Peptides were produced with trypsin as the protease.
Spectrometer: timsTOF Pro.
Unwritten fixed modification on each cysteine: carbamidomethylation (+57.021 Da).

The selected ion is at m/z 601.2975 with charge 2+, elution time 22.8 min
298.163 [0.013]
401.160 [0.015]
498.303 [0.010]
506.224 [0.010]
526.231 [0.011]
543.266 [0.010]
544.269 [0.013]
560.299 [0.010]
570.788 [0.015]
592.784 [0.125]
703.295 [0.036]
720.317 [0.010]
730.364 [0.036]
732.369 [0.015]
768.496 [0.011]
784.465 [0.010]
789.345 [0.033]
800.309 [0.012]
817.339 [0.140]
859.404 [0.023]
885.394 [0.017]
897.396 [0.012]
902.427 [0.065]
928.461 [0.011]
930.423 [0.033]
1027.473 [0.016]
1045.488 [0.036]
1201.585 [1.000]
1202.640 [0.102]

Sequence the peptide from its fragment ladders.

A precursor at m/z 601.2975 with charge 2+ means a neutral mass of 1200.580 Da.

y ions read from the C-terminal end; the starting point is water plus a proton (19.018):
y 730.364: +711.346 = a gap, not read here
y 859.404: +129.040 = E
y 1045.488: +186.084 = W
Interval from the last y ion to the full peptide (MH+): 156.10 = R

b ladder, starting at 1.007 for a proton, read from the N-terminus:
b 543.266: +542.259 = a gap, not read here
b 703.295: +160.029 = C(+57.02)
b 817.339: +114.044 = N
b 930.423: +113.084 = L/I
b 1027.473: +97.050 = P
Whole peptide (MH+, less water) minus the last b ion: 156.10 = R

Across the two ladders, b 543.266 to the complement of y 730.364: 71.03 = A

Peptide matched to the spectrum: RWEACNIPR, computed mass 1200.582 Da. Telling L from I takes more than these masses.

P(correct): 99%
Fragment assignments: b4 543.266 | p-NH3++ 592.784 | b5 703.295 | y6 730.364 | a6 789.345 | b6-NH3 800.309 | b6 817.339 | y7 859.404 | a7 902.427 | b7 930.423 | b8 1027.473 | y8 1045.488 | p 1201.585